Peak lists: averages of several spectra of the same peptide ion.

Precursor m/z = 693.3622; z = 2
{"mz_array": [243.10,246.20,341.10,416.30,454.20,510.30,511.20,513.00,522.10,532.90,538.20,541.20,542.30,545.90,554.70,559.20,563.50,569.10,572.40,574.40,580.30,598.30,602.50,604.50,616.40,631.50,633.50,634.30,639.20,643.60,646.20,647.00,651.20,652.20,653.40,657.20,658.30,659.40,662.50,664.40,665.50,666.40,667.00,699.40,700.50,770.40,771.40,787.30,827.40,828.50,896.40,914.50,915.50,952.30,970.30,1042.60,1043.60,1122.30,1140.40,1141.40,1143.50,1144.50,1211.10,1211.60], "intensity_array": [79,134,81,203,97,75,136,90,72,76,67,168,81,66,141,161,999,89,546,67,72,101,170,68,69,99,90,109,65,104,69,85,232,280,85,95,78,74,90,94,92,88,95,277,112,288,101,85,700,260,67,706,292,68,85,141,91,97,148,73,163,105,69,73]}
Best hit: LETQSGAPWGLAR
Chance of being right: 99%
Mods: none; Molecular formula: C61H96N18O19; Theoretical neutral mass: 1384.7099 Da; Protein match: Sexual differentiation process putative subtilase-type proteinase isp6 (isp6, P40903); Protein's organism: Schizosaccharomyces pombe
Identified fragments: b2+ (243.10); y2+ (246.20); y4+ (416.30); b4-H2O+ (454.20); y10++ (522.10); b5-H2O+ (541.20); b5+ (559.20); y11-H2O++ (563.50); y11++ (572.40); b6-H2O+ (598.30); y5+ (602.50); b6+ (616.40); y6+ (699.40); y6+ isotope (700.50); y7+ (770.40); y7+ isotope (771.40); y8+ (827.40); y8+ isotope (828.50); y9-H2O+ (896.40); y9+ (914.50); y9+ isotope (915.50); b9-H2O+ (952.30); b9+ (970.30); y10+ (1042.60); y10+ isotope (1043.60); b11+ (1140.40); b11+ isotope (1141.40); y11+ (1143.50); y11+ isotope (1144.50); b12+ (1211.60)

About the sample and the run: Source organism: Schizosaccharomyces pombe. Fragmentation was done with CID. Fragment m/z values are accurate only to about 0.5.